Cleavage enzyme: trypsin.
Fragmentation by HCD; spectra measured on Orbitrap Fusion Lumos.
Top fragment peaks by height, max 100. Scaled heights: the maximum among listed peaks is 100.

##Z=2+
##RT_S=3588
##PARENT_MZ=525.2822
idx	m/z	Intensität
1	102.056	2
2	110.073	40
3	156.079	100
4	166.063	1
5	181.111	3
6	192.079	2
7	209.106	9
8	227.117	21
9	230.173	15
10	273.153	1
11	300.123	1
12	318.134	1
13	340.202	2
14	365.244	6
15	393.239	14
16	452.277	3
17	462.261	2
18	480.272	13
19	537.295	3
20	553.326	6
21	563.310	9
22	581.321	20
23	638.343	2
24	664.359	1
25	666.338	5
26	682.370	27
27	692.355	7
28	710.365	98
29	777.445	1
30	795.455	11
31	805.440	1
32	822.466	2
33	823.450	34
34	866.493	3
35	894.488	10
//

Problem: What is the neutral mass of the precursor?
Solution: Neutral mass = 2 × (m/z − 1.00728) = 1048.550 Da.

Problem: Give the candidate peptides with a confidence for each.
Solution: (+229.16)-YSTELAH [99%]

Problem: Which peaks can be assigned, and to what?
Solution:
156.079	y1
227.117	y2
340.202	y3
393.239	b1
480.272	b2
581.321	b3
710.365	b4
823.450	b5
894.488	b6
209.106	y2-18
462.261	b2-18
563.310	b3-18
692.355	b4-18
805.440	b5-18
365.244	a1
452.277	a2
553.326	a3
682.370	a4
795.455	a5
866.493	a6
300.123	internal-STE-18
318.134	internal-STE
102.056	imm(E)
110.073	imm(H)
230.173	cleaved tag